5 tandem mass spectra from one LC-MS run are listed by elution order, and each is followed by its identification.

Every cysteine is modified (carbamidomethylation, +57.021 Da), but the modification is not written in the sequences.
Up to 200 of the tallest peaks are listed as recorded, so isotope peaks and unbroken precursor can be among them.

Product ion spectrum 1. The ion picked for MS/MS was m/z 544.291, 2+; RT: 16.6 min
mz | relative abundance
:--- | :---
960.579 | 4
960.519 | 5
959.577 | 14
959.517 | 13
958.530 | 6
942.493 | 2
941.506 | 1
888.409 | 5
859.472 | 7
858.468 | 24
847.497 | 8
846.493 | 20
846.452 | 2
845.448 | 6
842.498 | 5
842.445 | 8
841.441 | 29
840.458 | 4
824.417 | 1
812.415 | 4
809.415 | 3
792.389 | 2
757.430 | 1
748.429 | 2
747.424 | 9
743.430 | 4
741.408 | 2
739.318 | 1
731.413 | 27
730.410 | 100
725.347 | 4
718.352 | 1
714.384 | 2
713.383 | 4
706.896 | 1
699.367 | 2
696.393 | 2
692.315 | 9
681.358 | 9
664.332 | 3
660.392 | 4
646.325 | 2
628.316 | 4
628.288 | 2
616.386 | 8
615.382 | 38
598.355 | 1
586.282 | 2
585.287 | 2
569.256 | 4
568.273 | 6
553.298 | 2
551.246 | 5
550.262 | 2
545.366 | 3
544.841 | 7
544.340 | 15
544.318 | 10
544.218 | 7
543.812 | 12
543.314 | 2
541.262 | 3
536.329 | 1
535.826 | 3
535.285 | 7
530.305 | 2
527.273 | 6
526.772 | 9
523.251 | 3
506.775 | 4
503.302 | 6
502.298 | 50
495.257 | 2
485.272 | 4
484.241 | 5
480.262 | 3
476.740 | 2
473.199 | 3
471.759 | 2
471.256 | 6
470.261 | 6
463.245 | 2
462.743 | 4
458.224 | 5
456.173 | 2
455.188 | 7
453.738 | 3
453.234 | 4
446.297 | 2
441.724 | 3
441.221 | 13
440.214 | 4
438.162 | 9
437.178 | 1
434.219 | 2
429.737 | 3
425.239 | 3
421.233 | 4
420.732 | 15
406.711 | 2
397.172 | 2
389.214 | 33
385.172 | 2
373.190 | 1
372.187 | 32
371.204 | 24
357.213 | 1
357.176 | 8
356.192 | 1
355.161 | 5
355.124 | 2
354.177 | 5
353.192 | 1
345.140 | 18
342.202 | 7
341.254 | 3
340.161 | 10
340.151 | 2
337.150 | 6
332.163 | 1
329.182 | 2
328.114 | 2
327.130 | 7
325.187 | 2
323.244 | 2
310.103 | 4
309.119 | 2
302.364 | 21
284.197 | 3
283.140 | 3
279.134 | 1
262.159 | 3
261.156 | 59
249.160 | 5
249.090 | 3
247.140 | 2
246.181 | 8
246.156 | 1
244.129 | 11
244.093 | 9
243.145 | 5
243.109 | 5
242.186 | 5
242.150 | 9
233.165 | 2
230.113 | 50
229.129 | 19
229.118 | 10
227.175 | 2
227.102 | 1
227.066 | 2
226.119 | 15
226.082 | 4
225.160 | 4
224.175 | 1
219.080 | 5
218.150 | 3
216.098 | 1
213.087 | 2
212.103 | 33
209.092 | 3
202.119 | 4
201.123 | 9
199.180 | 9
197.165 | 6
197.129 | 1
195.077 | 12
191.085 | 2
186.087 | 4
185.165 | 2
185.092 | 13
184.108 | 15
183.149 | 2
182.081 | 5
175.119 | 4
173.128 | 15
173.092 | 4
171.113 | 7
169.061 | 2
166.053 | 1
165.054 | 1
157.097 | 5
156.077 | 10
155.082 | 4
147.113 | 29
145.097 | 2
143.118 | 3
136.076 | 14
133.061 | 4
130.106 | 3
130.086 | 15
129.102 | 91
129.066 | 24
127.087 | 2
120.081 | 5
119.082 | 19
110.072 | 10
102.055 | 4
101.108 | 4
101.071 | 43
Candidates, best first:
* GATQDLLQNK [99%]
Chemical formula: C45H78N14O17
Monoisotopic mass: 1086.5669 Da
Share of listed intensity explained: 62%
Backbone bonds with an ion: 8 of 9
Precursor neutral mass: 1086.567 Da
Marked peaks: 101.071 -> a2, 101.108 -> imm K, 129.066 -> b2, 129.102 -> y1-H2O, 130.086 -> y1-NH3, 130.106 -> y1-H2O iso1, 145.097 -> int(AT-CO), 147.113 -> y1, 155.082 -> int(AT-H2O), 173.092 -> int(AT), 199.180 -> int(LL-CO), 201.123 -> int(DL-CO), 202.119 -> a3, 212.103 -> b3-H2O, 216.098 -> int(QD-CO), 227.175 -> int(LL), 229.118 -> int(DL), 230.113 -> b3, 242.150 -> int(LQ), 243.109 -> int(QN), 243.145 -> y2-H2O, 244.093 -> int(QD), 244.129 -> y2-NH3, 261.156 -> y2, 262.159 -> y2 iso1, 327.130 -> int(TQD-H2O), 340.161 -> b4-H2O, 342.202 -> int(DLL), 345.140 -> int(TQD), 356.192 -> int(LQN), 357.176 -> int(QDL), 371.204 -> y3-H2O, 372.187 -> y3-NH3, 373.190 -> y3-NH3 iso1, 389.214 -> y3, 420.732 -> y7-H2O++, 421.233 -> y7-H2O++ iso1, 429.737 -> y7++, 455.188 -> b5-H2O, 456.173 -> b5-NH3, 458.224 -> int(TQDL), 470.261 -> int(QDLL), 471.256 -> y8-H2O++, 471.759 -> y8-H2O++ iso1, 473.199 -> b5, 480.262 -> y8++, 485.272 -> y4-NH3, 502.298 -> y4, 503.302 -> y4 iso1, 506.775 -> y9-H2O++, 535.285 -> precursor-H2O++, 568.273 -> b6-H2O, 569.256 -> b6-NH3, 586.282 -> b6, 598.355 -> y5-NH3, 615.382 -> y5, 616.386 -> y5 iso1, 681.358 -> b7-H2O, 699.367 -> b7, 713.383 -> y6-NH3, 714.384 -> y6-NH3 iso1, 730.410 -> y6, 731.413 -> y6 iso1, 809.415 -> b8-H2O, 840.458 -> y7-H2O, 841.441 -> y7-NH3, 842.445 -> y7-NH3 iso1, 858.468 -> y7, 859.472 -> y7 iso1, 941.506 -> y8-H2O, 942.493 -> y8-NH3, 959.517 -> y8, 960.519 -> y8 iso1

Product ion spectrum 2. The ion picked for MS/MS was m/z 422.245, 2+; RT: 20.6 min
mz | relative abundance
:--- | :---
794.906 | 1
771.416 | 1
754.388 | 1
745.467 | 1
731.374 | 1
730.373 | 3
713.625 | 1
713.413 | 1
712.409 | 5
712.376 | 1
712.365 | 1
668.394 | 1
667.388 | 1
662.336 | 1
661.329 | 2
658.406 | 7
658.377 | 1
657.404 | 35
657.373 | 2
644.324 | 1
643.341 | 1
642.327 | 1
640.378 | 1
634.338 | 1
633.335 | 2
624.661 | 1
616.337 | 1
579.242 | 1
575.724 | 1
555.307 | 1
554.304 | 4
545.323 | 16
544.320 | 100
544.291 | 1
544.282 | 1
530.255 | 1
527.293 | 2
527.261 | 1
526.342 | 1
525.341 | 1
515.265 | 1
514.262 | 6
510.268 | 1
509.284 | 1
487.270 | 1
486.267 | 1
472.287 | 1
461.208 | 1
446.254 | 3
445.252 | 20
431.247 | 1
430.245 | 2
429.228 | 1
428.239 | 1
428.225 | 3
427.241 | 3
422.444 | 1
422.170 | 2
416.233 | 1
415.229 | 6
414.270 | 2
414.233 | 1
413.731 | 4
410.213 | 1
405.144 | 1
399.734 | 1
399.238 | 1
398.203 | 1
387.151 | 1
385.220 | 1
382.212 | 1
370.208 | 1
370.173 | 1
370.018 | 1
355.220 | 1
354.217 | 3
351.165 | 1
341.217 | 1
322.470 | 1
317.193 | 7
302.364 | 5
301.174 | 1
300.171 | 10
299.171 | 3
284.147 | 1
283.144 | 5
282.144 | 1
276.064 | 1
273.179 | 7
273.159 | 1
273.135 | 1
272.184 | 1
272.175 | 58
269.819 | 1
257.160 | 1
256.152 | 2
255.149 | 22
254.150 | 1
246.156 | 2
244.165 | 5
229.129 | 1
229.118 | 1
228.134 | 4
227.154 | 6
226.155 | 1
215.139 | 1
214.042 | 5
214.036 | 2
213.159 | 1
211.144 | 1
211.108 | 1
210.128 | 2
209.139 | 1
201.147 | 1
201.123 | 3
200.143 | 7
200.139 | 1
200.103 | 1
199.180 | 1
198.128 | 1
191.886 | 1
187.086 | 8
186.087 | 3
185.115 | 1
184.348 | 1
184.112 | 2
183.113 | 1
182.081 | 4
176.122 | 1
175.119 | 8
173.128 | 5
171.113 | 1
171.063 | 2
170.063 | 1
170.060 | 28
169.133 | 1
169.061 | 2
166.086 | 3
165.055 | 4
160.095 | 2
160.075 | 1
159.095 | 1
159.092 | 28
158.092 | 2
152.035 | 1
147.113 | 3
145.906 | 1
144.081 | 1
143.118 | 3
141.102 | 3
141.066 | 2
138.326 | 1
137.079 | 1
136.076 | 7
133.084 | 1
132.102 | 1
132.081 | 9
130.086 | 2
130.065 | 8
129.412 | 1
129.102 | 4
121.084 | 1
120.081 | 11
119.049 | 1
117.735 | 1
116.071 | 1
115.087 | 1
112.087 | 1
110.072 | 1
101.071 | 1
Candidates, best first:
* WIVQAAR [99%]
Chemical formula: C39H62N12O9
Monoisotopic mass: 842.4763 Da
Share of listed intensity explained: 54%
Backbone bonds with an ion: 6 of 6
Protein match: Small ribosomal subunit protein uS7 (rpsG, Q5ZYP7)
Residues: 121-127
Precursor neutral mass: 842.475 Da
Marked peaks: 101.071 -> imm Q, 112.087 -> imm R-NH3, 158.092 -> y1-NH3, 159.092 -> imm W, 159.095 -> y1-NH3 iso1, 160.095 -> imm W iso1, 175.119 -> y1, 176.122 -> y1 iso1, 200.103 -> int(QA), 200.139 -> int(VQ-CO), 213.159 -> int(IV), 228.134 -> int(VQ), 229.129 -> y2-NH3, 246.156 -> y2, 272.175 -> a2, 299.171 -> int(VQA), 300.171 -> b2, 301.174 -> b2 iso1, 317.193 -> y3, 341.217 -> int(IVQ), 370.208 -> int(VQAA), 399.238 -> b3, 413.731 -> precursor-NH3++, 414.233 -> precursor-NH3++ iso1, 427.241 -> y4-H2O, 428.225 -> y4-NH3, 429.228 -> y4-NH3 iso1, 445.252 -> y4, 446.254 -> y4 iso1, 509.284 -> b4-H2O, 510.268 -> b4-NH3, 527.293 -> b4, 544.320 -> y5, 545.323 -> y5 iso1, 640.378 -> y6-NH3, 657.404 -> y6, 658.406 -> y6 iso1

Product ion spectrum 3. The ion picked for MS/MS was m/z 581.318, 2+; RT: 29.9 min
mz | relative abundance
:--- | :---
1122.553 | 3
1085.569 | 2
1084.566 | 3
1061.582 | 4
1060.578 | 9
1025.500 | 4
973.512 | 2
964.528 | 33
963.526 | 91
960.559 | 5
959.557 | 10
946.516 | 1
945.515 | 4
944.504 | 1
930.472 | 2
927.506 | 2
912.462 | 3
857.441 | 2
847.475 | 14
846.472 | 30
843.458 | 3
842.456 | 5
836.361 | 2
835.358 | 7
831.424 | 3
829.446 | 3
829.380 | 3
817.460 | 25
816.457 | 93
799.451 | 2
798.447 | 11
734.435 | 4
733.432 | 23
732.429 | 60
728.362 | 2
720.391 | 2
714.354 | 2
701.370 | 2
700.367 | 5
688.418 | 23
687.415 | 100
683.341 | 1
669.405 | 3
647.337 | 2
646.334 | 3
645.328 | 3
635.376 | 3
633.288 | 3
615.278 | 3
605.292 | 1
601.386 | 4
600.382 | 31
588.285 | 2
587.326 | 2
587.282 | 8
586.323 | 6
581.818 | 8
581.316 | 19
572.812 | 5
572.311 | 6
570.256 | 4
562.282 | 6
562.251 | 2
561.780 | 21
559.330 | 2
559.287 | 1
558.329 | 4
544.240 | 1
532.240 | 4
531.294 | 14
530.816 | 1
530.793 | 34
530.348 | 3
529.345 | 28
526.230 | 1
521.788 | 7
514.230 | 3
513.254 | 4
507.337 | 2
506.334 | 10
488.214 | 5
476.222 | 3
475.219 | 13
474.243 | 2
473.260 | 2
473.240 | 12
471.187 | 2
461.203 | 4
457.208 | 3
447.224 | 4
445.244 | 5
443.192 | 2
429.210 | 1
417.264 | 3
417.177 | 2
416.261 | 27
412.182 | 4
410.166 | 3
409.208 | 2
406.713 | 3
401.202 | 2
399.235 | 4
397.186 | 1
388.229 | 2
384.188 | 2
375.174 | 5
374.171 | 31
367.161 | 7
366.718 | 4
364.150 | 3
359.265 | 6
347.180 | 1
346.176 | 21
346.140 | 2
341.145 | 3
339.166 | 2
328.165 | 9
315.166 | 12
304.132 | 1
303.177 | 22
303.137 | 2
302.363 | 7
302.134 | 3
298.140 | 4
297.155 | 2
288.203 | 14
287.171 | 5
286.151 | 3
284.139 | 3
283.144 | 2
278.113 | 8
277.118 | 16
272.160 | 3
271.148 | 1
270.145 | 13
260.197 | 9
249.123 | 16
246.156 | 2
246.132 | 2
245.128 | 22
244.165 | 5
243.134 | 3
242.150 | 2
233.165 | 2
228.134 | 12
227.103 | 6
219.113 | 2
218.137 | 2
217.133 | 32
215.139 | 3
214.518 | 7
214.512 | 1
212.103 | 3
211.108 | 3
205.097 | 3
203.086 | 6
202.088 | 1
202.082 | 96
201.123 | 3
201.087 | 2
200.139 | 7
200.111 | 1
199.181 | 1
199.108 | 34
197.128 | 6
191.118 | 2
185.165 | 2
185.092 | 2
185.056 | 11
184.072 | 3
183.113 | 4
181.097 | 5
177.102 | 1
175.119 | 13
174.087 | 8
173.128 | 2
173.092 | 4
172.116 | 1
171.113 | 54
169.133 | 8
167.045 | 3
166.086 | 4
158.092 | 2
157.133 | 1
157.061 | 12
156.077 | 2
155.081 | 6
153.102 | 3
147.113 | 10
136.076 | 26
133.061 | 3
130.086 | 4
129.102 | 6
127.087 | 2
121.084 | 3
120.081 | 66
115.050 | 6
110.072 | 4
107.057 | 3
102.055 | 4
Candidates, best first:
* TPFESAIIGAR [99%]
Chemical formula: C52H84N14O16
Monoisotopic mass: 1160.6190 Da
Share of listed intensity explained: 57%
Backbone bonds with an ion: 10 of 10
Precursor neutral mass: 1160.621 Da
Marked peaks: 102.055 -> imm E, 120.081 -> imm F, 121.084 -> imm F iso1, 158.092 -> y1-NH3, 171.113 -> a2, 172.116 -> a2 iso1, 175.119 -> y1, 181.097 -> b2-H2O, 199.108 -> b2, 200.111 -> b2 iso1, 217.133 -> int(PF-CO), 218.137 -> int(PF-CO) iso1, 242.150 -> int(IGA), 245.128 -> int(PF), 246.132 -> int(PF) iso1, 246.156 -> y2, 249.123 -> int(FE-CO), 272.160 -> int(SAI), 277.118 -> int(FE), 286.151 -> y3-NH3, 303.177 -> y3, 328.165 -> b3-H2O, 346.140 -> int(FES-H2O), 346.176 -> b3, 347.180 -> b3 iso1, 364.150 -> int(FES), 374.171 -> int(PFE), 375.174 -> int(PFE) iso1, 399.235 -> y4-NH3, 401.202 -> int(ESAI), 416.261 -> y4, 417.264 -> y4 iso1, 447.224 -> a4, 457.208 -> b4-H2O, 461.203 -> int(PFES), 473.260 -> y9-H2O++, 475.219 -> b4, 476.222 -> b4 iso1, 521.788 -> y10-H2O++, 529.345 -> y5, 530.348 -> y5 iso1, 530.793 -> y10++, 531.294 -> y10++ iso1, 532.240 -> int(PFESA), 544.240 -> b5-H2O, 562.251 -> b5, 572.311 -> precursor-H2O++, 572.812 -> precursor-H2O++ iso1, 581.316 -> precursor++, 581.818 -> precursor++ iso1, 600.382 -> y6, 601.386 -> y6 iso1, 605.292 -> a6, 615.278 -> b6-H2O, 633.288 -> b6, 645.328 -> int(PFESAI), 669.405 -> y7-H2O, 687.415 -> y7, 688.418 -> y7 iso1, 728.362 -> b7-H2O, 798.447 -> y8-H2O, 799.451 -> y8-H2O iso1, 816.457 -> y8, 817.460 -> y8 iso1, 945.515 -> y9-H2O, 946.516 -> y9-H2O iso1, 963.526 -> y9, 964.528 -> y9 iso1, 1060.578 -> y10, 1061.582 -> y10 iso1

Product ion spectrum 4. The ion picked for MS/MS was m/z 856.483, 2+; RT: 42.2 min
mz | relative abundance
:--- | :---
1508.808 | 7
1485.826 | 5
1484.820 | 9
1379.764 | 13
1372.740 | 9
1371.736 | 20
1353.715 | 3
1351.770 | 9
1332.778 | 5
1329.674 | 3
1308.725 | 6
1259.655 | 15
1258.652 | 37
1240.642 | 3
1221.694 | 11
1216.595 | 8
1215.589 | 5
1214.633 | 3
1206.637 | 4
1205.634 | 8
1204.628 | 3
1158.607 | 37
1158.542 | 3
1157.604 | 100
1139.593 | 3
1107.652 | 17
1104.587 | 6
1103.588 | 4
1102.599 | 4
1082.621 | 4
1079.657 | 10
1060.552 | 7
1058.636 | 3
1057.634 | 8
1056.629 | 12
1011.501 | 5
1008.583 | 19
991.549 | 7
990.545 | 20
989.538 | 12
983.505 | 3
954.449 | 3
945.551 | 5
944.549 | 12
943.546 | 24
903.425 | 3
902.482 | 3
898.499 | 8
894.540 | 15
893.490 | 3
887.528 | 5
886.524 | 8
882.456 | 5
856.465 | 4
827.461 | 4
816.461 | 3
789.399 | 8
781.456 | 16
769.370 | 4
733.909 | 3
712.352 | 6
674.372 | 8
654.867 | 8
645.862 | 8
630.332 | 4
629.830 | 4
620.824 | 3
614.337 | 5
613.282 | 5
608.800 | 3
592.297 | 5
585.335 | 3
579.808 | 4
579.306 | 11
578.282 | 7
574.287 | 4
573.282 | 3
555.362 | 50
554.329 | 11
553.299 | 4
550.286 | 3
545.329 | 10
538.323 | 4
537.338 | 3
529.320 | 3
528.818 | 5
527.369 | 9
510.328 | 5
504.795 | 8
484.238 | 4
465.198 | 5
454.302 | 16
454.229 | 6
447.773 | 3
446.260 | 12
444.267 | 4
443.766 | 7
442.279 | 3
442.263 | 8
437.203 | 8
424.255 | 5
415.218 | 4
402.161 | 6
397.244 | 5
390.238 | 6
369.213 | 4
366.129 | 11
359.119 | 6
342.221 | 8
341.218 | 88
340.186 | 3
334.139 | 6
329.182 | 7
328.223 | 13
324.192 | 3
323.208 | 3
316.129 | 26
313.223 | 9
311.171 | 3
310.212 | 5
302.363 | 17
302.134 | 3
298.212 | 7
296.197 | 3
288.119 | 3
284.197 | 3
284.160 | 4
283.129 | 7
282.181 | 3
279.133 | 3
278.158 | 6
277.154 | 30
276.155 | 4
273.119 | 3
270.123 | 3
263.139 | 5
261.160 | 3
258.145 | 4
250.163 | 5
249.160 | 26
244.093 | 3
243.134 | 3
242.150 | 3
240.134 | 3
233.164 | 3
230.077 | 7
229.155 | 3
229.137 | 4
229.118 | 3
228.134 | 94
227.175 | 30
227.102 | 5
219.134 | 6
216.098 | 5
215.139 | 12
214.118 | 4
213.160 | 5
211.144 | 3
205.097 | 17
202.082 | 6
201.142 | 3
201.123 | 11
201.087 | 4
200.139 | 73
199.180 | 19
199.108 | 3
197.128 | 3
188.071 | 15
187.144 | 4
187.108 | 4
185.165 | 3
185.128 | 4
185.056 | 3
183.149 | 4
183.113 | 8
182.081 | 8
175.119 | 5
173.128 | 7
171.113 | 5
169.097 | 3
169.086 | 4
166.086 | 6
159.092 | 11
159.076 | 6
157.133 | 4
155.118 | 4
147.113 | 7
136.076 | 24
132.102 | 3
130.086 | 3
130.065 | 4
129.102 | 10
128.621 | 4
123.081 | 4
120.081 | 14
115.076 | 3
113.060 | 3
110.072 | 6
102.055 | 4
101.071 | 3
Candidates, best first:
* NILLTPASLDEVGIEK [90%]
Chemical formula: C76H130N18O26
Monoisotopic mass: 1710.9404 Da
Share of listed intensity explained: 39%
Backbone bonds with an ion: 12 of 15
Precursor neutral mass: 1710.951 Da
Marked peaks: 102.055 -> imm E, 129.102 -> y1-H2O, 130.086 -> y1-NH3, 147.113 -> y1, 200.139 -> a2, 201.142 -> a2 iso1, 228.134 -> b2, 229.137 -> b2 iso1, 258.145 -> y2-H2O, 276.155 -> y2, 310.212 -> int(LLT-H2O), 313.223 -> a3, 323.208 -> b3-H2O, 324.192 -> b3-NH3, 328.223 -> int(LLT), 341.218 -> b3, 342.221 -> b3 iso1, 369.213 -> int(PASL), 446.260 -> y4, 454.302 -> b4, 484.238 -> int(PASLD), 537.338 -> b5-H2O, 538.323 -> b5-NH3, 545.329 -> y5, 579.306 -> y11++, 579.808 -> y11++ iso1, 613.282 -> int(PASLDE), 620.824 -> y12-H2O++, 629.830 -> y12++, 630.332 -> y12++ iso1, 674.372 -> y6, 733.909 -> y14-H2O++, 789.399 -> y7, 902.482 -> y8, 1060.552 -> y10, 1139.593 -> y11-H2O, 1157.604 -> y11, 1158.607 -> y11 iso1, 1240.642 -> y12-H2O, 1258.652 -> y12, 1259.655 -> y12 iso1, 1353.715 -> y13-H2O, 1371.736 -> y13, 1372.740 -> y13 iso1, 1484.820 -> y14, 1485.826 -> y14 iso1

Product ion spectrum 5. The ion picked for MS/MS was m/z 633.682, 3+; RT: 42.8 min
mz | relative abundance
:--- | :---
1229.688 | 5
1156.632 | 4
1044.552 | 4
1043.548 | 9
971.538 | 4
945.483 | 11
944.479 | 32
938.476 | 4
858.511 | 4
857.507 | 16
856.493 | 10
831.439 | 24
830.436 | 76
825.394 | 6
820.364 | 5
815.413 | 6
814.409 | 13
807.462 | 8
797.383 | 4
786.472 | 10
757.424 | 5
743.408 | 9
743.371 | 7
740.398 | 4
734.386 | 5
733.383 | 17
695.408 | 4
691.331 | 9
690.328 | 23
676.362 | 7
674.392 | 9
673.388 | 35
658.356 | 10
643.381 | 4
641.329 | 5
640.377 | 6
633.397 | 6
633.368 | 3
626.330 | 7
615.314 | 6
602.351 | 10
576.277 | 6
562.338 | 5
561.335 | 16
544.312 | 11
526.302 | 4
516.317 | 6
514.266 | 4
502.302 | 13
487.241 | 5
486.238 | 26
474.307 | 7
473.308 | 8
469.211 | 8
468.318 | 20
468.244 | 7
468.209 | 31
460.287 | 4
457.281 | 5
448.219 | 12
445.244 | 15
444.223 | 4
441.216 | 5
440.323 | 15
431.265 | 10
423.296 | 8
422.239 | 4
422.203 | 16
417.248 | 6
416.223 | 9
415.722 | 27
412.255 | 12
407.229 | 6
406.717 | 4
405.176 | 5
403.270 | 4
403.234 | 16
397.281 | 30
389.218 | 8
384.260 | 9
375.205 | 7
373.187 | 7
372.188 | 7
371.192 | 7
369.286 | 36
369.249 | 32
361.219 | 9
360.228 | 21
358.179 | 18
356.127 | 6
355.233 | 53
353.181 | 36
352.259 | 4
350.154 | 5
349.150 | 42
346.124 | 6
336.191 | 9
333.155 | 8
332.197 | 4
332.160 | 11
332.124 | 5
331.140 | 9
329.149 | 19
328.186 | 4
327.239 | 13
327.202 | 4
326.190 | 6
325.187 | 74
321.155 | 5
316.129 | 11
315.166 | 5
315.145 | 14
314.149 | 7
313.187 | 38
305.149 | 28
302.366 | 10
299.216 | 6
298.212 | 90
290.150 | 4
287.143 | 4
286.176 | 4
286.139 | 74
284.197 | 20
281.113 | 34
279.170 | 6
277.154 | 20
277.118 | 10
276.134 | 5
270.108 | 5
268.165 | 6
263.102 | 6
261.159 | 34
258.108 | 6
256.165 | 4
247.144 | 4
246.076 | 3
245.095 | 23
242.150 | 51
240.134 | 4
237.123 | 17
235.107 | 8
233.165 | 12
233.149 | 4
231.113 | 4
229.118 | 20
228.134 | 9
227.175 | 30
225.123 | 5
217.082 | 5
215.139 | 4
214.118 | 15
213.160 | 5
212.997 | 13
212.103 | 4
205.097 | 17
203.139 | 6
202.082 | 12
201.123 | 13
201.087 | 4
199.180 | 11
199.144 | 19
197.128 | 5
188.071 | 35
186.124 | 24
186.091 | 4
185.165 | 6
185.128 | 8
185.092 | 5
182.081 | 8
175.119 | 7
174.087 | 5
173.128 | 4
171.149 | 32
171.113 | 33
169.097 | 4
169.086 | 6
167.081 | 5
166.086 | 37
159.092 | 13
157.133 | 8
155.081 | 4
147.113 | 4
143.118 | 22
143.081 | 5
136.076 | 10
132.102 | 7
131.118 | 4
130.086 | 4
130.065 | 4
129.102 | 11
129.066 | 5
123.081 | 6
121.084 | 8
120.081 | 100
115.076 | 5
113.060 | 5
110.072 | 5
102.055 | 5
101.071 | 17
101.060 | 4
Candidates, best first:
* VVNVPSFLVNPGDTVSVR [99%]
Chemical formula: C85H139N23O26
Monoisotopic mass: 1898.0262 Da
Share of listed intensity explained: 23%
Backbone bonds with an ion: 13 of 17
Protein match: Small ribosomal subunit protein uS4 (rpsD, Q5ZYL9)
Residues: 129-146
Precursor neutral mass: 1898.024 Da
Marked peaks: 120.081 -> imm F, 121.084 -> imm F iso1, 171.149 -> a2, 175.119 -> y1, 199.144 -> b2, 268.165 -> int(VSV-H2O), 270.108 -> int(PGD), 286.176 -> int(VSV), 313.187 -> b3, 314.149 -> int(PSF-H2O), 327.202 -> int(LVN), 332.160 -> int(PSF), 360.228 -> int(FLV), 361.219 -> y3, 384.260 -> a4, 406.717 -> y8-H2O++, 412.255 -> b4, 415.722 -> y8++, 416.223 -> y8++ iso1, 445.244 -> int(PSFL), 460.287 -> y4, 544.312 -> y5-NH3, 561.335 -> y5, 562.338 -> y5 iso1, 658.356 -> y6-H2O, 676.362 -> y6, 733.383 -> y7, 734.386 -> y7 iso1, 743.408 -> b7, 830.436 -> y8, 831.439 -> y8 iso1, 856.493 -> b8, 944.479 -> y9, 945.483 -> y9 iso1, 1043.548 -> y10, 1044.552 -> y10 iso1, 1156.632 -> y11

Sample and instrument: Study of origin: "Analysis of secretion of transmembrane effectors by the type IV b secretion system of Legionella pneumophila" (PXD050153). In terms of species, the sample is from Legionella pneumophila. The study asks how transmembrane-domain effectors of Legionella pneumophila are secreted by the type IVb (Dot/Icm) secretion system. Bacterial crude membranes were separated on a sucrose density gradient into 12 fractions, and fractions were analysed by in-gel digestion and LC-MS/MS to profile effector localisation. Some inner membrane samples were urea-extracted before analysis. The proteins were cleaved with trypsin. How were the spectra acquired? On Q Exactive, using HCD.